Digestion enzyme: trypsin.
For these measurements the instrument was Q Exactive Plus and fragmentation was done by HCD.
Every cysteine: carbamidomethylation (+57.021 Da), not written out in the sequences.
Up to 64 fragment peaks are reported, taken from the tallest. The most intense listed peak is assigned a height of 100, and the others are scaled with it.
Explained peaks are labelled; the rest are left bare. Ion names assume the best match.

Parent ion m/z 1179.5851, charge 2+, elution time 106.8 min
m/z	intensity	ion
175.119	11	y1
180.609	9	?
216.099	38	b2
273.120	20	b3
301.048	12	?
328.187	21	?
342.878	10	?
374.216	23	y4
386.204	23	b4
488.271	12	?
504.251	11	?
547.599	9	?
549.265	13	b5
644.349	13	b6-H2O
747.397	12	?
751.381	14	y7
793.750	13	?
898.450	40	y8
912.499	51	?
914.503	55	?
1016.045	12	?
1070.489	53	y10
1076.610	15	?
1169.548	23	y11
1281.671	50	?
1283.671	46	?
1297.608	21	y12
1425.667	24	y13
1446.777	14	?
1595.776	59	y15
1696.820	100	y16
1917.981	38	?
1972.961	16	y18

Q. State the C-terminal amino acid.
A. Arginine, written R.

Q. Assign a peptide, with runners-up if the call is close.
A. NTGIYLTGLQQVGDFTFEGAAR
Reliability: near certain, 99%
Next best: none found